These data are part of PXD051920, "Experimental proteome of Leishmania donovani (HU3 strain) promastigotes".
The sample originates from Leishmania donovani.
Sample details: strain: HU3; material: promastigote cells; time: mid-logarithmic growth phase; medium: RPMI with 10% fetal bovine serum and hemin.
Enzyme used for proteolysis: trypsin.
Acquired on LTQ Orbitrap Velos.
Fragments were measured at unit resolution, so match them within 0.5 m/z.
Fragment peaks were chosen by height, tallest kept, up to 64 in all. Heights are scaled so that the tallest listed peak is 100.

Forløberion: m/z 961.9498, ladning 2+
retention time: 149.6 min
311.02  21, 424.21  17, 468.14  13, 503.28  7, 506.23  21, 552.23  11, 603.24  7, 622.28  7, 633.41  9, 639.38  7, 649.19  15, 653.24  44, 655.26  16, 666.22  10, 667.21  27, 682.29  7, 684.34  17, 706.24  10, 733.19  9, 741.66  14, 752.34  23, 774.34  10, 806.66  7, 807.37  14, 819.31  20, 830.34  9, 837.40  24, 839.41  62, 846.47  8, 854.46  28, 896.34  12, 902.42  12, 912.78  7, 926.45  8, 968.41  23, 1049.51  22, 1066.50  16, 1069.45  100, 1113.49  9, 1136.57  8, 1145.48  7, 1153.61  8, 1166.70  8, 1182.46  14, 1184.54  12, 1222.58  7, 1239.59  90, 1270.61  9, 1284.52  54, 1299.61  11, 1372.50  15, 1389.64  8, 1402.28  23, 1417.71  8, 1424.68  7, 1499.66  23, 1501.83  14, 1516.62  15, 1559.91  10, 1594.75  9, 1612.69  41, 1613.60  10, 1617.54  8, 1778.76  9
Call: GFTTNYGLTESVFC[Carbamidomethyl]QAK
Posterior probability: 90%
Chemical formula: C85H127N21O28S | Theoretical neutral mass: 1921.8880 Da | Precursor error: -1.5 ppm | Bonds covered: 9 of 16 | Taxon: Leishmania donovani | Neutral mass: 1921.885 Da | Stretches of unproven order: G1-T4, N5-Y6, C14-K17
Ions assigned:
311.02  21 (?), 424.21  17 (?), 468.14  13 (?), 503.28  7 (b5-H2O), 506.23  21 (y4), 552.23  11 (?), 603.24  7 (?), 622.28  7 (?), 633.41  9 (?), 639.38  7 (?), 649.19  15 (?), 653.24  44 (y5), 655.26  16 (?), 666.22  10 (b6-H2O), 667.21  27 (b6-NH3), 682.29  7 (?), 684.34  17 (b6), 706.24  10 (?), 733.19  9 (?), 741.66  14 (?), 752.34  23 (y6), 774.34  10 (?), 806.66  7 (?), 807.37  14 (?), 819.31  20 (?), 830.34  9 (?), 837.40  24 (b8-NH3), 839.41  62 (y7), 846.47  8 (?), 854.46  28 (b8), 896.34  12 (?), 902.42  12 (?), 912.78  7 (?), 926.45  8 (?), 968.41  23 (y8), 1049.51  22 (?), 1066.50  16 (b10-H2O), 1069.45  100 (y9), 1113.49  9 (?), 1136.57  8 (?), 1145.48  7 (?), 1153.61  8 (b11-H2O), 1166.70  8 (?), 1182.46  14 (y10), 1184.54  12 (?), 1222.58  7 (y11-NH3), 1239.59  90 (y11), 1270.61  9 (b12), 1284.52  54 (?), 1299.61  11 (?), 1372.50  15 (?), 1389.64  8 (a13), 1402.28  23 (?), 1417.71  8 (b13), 1424.68  7 (?), 1499.66  23 (y13-NH3), 1501.83  14 (?), 1516.62  15 (y13), 1559.91  10 (?), 1594.75  9 (?), 1612.69  41 (?), 1613.60  10 (?), 1617.54  8 (?), 1778.76  9 (?)